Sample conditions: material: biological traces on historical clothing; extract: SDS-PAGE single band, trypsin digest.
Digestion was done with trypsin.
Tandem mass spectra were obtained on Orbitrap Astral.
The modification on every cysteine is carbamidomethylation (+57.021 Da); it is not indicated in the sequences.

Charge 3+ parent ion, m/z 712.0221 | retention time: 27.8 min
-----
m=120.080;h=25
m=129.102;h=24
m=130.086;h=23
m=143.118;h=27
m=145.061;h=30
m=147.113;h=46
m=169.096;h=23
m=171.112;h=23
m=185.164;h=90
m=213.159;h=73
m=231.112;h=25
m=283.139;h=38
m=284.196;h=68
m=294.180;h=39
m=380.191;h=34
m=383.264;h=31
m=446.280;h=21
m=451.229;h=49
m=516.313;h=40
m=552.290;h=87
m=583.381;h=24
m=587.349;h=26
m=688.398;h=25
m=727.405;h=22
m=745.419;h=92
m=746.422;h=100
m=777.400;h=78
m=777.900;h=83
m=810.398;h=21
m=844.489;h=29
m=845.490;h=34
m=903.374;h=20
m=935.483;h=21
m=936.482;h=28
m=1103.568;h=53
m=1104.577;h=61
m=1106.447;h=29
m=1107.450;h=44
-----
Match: SGETEDSTIADLAVGTAAGQIK
P(correct): 90%
Other contenders: none in contention
Intensity explained: 31% | Bonds covered: 8 of 21 | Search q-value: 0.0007
Interpreted peaks: 745.419 (y8), 284.196 (int. LAV), 147.113 (y1), 516.313 (y5), 294.180 (y6^2+), 145.061 (b2), 844.489 (y9), 1106.447 (b11), 587.349 (y6), 688.398 (y7), 129.102 (y1-18), 130.086 (y1-17), 727.405 (y8-18)